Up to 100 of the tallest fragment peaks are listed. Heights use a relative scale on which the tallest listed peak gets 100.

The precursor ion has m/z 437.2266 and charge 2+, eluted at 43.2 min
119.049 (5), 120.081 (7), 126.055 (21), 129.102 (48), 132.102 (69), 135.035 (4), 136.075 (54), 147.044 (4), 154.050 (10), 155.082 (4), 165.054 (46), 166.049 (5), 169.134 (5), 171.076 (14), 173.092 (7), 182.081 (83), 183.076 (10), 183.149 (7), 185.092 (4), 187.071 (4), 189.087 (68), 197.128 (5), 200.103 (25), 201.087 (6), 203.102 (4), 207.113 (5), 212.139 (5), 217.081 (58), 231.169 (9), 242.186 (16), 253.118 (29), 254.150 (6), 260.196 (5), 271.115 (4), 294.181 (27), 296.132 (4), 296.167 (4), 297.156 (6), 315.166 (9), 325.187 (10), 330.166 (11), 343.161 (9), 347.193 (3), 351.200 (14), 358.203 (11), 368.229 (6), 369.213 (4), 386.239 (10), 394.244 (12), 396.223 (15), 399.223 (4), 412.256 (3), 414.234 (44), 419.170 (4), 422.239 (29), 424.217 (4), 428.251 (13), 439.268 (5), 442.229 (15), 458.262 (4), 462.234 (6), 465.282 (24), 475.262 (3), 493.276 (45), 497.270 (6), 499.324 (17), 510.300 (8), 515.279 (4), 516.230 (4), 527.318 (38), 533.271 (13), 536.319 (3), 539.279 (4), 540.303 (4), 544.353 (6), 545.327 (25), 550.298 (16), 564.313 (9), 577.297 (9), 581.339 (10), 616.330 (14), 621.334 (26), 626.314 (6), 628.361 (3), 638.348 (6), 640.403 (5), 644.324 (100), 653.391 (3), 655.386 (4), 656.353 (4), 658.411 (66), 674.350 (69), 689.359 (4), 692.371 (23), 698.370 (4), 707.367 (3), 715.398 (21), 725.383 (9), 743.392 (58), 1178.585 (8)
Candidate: AQPPVGAAY
Estimated confidence: 99%
Modifications: none
Theoretical neutral mass: 872.4392 Da
Matched intensity: 33%
Bond coverage: 6 of 8
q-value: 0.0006
Residues whose order the peaks leave open: A1-Q2, P4-V5
Interpreted peaks: imm(Y) at 136.075, y1 at 182.081, b2-NH3 at 183.076, b2 at 200.103, y2 at 253.118, PVG internal at 254.150, PPV internal at 294.181, b3 at 297.156, PVGA internal at 325.187, PPVG internal at 351.200, PVGAA internal at 396.223, QPPV internal at 422.239, a5 at 465.282, b5-H2O at 475.262, b5 at 493.276, b6-NH3 at 533.271, b6 at 550.298, y6 at 577.297, b7 at 621.334, y7 at 674.350, b8 at 692.371

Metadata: Sample origin: Homo sapiens. Sample conditions: strain: CAMA-1; material: cell line; health: breast adenocarcinoma (HR+); treatment: abemaciclib. Proteolytic digestion was not part of the sample preparation. Data acquired on LTQ FT.